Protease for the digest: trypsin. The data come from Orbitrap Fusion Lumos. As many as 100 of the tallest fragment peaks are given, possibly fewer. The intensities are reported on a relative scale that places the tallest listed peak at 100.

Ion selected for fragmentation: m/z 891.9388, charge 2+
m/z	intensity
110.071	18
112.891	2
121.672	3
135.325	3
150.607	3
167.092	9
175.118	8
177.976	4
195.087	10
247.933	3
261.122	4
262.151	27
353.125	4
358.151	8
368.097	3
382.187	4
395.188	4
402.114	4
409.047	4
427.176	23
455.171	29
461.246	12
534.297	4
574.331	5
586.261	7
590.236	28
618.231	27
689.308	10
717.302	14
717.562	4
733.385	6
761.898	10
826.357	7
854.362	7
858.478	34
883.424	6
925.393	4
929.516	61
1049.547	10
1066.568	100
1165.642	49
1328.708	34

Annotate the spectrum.
y1 = 175.118 | y4 = 461.246 | y5 = 574.331 | y8 = 858.478 | y9 = 929.516 | y10 = 1066.568 | y11 = 1165.642 | y12 = 1328.708 | y13(2+) = 733.385 | y14(2+) = 761.898 | b4 = 455.171 | b5 = 618.231 | b6 = 717.302 | b7 = 854.362 | b8 = 925.393 | y10-NH3 = 1049.547 | a4 = 427.176 | a5 = 590.236 | a6 = 689.308 | precursor-NH3(2+) = 883.424 | internal GH-CO = 167.092 | internal GH = 195.087 | internal GHY = 358.151 | Imm-H = 110.071

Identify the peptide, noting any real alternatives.
MEGHYVHAGNILGTQR
Certainty: 99%
Alternative assignments: none in contention

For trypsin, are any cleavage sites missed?
Count: 0.

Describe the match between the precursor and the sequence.
Computed m/z 891.9388, giving 0.0 ppm error.